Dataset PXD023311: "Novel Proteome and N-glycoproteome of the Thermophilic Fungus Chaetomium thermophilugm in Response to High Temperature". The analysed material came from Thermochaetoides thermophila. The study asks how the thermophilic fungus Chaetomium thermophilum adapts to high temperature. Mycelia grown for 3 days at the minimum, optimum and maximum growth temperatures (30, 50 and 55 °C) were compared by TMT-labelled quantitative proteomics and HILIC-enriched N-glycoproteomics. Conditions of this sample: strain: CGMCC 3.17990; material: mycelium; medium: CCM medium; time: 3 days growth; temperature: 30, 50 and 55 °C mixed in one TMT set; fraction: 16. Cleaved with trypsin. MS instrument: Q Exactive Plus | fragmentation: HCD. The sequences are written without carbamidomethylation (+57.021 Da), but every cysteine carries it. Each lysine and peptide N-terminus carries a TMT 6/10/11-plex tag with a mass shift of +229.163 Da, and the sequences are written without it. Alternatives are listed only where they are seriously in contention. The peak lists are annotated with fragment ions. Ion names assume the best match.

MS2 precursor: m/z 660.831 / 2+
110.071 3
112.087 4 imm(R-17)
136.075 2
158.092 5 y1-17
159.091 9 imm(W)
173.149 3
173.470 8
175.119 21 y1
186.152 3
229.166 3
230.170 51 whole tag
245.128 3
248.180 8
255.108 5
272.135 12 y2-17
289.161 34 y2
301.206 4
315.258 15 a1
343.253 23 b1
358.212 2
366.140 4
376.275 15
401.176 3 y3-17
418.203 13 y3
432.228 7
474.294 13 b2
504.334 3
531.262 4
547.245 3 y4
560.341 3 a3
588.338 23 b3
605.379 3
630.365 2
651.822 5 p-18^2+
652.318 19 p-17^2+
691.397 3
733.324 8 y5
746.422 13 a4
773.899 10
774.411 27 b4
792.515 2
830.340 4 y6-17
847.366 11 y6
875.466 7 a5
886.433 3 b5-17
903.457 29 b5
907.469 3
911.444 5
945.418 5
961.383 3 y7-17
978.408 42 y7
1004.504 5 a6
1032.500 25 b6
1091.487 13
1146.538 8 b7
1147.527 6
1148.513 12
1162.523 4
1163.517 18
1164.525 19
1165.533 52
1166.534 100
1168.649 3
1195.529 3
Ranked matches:
#1 IMNWEENR	very high, 99%
PTMs: only the fixed ones; Calculated monoisotopic mass: 1319.6495 Da; Share of listed intensity explained: 57%; Protein match: 2-nitropropane dioxygenase-like protein (CTHT_0038630, G0S8M6); Species: Chaetomium thermophilum; Neutral mass: 1319.647 Da; Specificity: one end was not made by the enzyme; Order taken from the database: none